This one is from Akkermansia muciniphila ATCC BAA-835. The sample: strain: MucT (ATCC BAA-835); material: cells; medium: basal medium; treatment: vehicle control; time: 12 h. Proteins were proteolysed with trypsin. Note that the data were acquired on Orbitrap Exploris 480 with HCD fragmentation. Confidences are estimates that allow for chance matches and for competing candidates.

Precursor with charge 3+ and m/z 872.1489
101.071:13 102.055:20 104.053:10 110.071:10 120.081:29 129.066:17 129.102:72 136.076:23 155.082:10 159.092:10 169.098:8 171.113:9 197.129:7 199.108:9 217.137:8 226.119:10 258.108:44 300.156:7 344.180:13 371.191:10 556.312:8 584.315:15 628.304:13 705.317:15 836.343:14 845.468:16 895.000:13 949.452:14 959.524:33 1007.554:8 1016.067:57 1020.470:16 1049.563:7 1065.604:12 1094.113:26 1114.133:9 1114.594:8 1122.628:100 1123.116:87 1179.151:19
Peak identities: y14^2 (845.468); y15^2 (895.000); y16^2 (959.524); y17^2 (1016.067); y18^2 (1065.604); y19^2 (1094.113); y20^2 (1122.628); y21^2 (1179.151); b2 (129.066); b3 (258.108); b4 (371.191); y1-H2O (129.102); y17-NH3^2 (1007.554); a2 (101.071); int(LG) (171.113); int(GEL) (300.156); E immonium (102.055); Y immonium (136.076)
Ranking:
* AGELGGVLEVVLNRLAEYQEKAQK (prob. 0.90)
Theoretical neutral mass: 2613.4126 Da; Precursor mass error: +4.7 ppm; Intensity explained: 60%; Backbone bonds with an ion: 9 of 23; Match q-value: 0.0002; Taxon: Akkermansia muciniphila; Precursor neutral mass: 2613.425 Da; Order taken from the database: A1-G2, V11-K24